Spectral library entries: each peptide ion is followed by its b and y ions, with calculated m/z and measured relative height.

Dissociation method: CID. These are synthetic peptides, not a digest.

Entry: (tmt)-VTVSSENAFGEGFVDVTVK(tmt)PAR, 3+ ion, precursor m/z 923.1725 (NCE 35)
329.239	17	b1
343.209	20	y3
350.737	7	y4++
400.271	2	y5++
430.286	15	b2
450.795	5	y6++
500.329	100	y7++
529.355	22	b3
557.843	34	y8++
607.377	7	y9++
616.387	22	b4
680.911	15	y10++
700.467	29	y4
703.419	12	b5
709.422	61	y11++
773.943	10	y12++
799.535	22	y5
802.454	15	y13++
832.461	29	b6
875.988	39	y14++
900.583	88	y6
911.507	15	y15++
946.504	20	b7
968.528	15	y16++
999.651	37	y7
1017.541	46	b8
1033.049	7	y17++
1076.565	20	y18++
1114.678	46	y8
1120.081	34	y19++
1164.610	27	b9
1169.616	17	y20++
1213.154	29	b19++
1213.747	56	y9
1220.140	49	y21++
1221.631	22	b10
1261.681	5	b20++
1297.199	20	b21++
1350.674	24	b11
1360.815	7	y10
1407.695	10	b12
1417.836	17	y11
1554.764	7	b13
1603.901	12	y13
1653.832	2	b14
1750.969	5	y14
1768.859	22	b15

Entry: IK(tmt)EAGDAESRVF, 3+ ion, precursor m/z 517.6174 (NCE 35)
166.086	10	y1
236.178	2	b2++
265.155	3	y2
300.700	9	b3++
336.218	28	b4++
354.687	6	y6++
364.729	8	b5++
412.201	3	y7++
421.256	11	y3
422.242	46	b6++
440.712	6	y8++
457.761	40	b7++
471.349	20	b2
476.230	11	y9++
540.751	4	y10++
565.798	7	b9++
600.392	10	b3
637.330	35	y5
643.849	23	b10++
671.429	7	b4
693.383	100	b11++
708.367	23	y6
719.380	3	y11++
728.450	3	b5
823.394	11	y7
843.477	2	b6
880.416	24	y8
951.453	2	y9

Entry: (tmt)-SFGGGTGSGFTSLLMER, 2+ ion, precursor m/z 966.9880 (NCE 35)
304.162	3	y2
317.202	41	b1
435.202	31	y3
464.271	46	b2
521.292	51	b3
548.286	36	y4
570.790	7	y10++
578.314	39	b4
599.300	2	y11++
635.335	39	b5
649.824	1	y12++
661.370	22	y5
678.335	4	y13++
706.846	5	y14++
735.356	9	y15++
736.383	53	b6
748.402	59	y6
793.404	43	b7
808.891	5	y16++
849.450	40	y7
880.436	52	b8
937.458	73	b9
996.518	20	y8
1053.540	41	y9
1084.526	61	b10
1140.572	34	y10
1185.574	43	b11
1197.593	72	y11
1272.606	41	b12
1298.641	33	y12
1355.662	41	y13
1385.690	53	b13
1412.684	44	y14
1469.705	100	y15
1498.774	50	b14
1616.774	63	y16
1629.814	13	b15
1758.857	67	b16